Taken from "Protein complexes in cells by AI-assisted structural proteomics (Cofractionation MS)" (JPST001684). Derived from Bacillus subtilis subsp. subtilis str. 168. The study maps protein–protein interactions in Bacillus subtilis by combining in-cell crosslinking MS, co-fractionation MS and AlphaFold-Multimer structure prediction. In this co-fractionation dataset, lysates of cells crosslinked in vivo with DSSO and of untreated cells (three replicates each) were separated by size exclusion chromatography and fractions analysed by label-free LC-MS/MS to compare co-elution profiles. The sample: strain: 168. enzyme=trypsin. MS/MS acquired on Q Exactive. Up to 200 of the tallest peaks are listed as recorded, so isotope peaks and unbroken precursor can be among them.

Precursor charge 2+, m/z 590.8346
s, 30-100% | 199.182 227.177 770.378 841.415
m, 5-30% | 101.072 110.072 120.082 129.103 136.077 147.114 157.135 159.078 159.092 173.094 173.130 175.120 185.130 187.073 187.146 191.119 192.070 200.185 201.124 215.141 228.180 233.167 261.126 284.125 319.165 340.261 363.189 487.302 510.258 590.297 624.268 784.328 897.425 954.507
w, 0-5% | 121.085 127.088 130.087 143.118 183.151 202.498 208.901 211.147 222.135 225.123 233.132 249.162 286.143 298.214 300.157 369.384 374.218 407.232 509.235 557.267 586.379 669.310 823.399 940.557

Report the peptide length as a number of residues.
Peptide length = 10 residues.

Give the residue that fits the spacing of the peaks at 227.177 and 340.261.
Difference 113.084, in line with leucine or isoleucine (L/I) (residue mass 113.084).

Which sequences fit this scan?
  LLIAPYFTDK (0.99)

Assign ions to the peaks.
y1 147.114 | y3 363.189 | y4 510.258 | y6 770.378 | y7 841.415 | y8 954.507 | b2 227.177 | b3 340.261 | y1-H2O 129.103 | y1-NH3 130.087 | y7-H2O 823.399 | a2 199.182 | internal IA-CO 157.135 | internal IA 185.130 | internal PY-CO 233.132 | internal PY 261.126 | internal LIA 298.214 | internal PYFTD 624.268 | Imm-F 120.082 | Imm-Y 136.077 | Imm-F iso1 121.085 | a2 iso1 200.185 | b2 iso1 228.180

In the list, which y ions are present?
y1, y3, y4, y6, y7 and y8.

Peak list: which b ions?
b2 and b3.

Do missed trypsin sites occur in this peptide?
No missed cleavages.

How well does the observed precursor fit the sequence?
The calculated m/z equals 590.8343; accordingly, the error equals +0.6 ppm.